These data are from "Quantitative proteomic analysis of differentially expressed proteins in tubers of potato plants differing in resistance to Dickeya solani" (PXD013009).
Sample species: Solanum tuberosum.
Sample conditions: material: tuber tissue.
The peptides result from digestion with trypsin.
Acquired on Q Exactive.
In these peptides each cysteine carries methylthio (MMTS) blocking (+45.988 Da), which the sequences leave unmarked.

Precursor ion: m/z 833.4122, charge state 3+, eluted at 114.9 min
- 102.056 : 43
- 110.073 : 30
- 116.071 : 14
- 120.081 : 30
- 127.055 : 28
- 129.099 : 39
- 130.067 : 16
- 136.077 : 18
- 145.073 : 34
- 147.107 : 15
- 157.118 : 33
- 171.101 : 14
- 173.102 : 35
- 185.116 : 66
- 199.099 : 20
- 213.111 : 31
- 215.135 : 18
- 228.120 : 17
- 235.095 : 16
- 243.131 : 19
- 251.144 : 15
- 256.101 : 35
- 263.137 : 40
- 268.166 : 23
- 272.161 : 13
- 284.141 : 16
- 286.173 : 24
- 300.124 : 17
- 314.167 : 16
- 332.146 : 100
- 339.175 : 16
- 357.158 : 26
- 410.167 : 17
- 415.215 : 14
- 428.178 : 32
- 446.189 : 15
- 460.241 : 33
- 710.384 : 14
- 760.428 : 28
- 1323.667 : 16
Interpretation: GSETALTAIEMASLFEHHLKPSE
ID confidence: good, 90%
Precursor mass error: -0.4 ppm; Share of listed intensity explained: 33%; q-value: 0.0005; Neutral mass: 2497.215 Da; Residues the ladder does not order: G1-A5, L6-A12, S13-H17, H18-L19, S22-E23
Peak identities: 102.056 (immonium E), 110.073 (immonium H), 120.081 (immonium F), 235.095 (y(2)), 272.161 (int. ASL), 332.146 (y(3)), 428.178 (b(5)-H2O), 446.189 (b(5)), 460.241 (y(4)), 710.384 (y(6)), 1323.667 (y(11))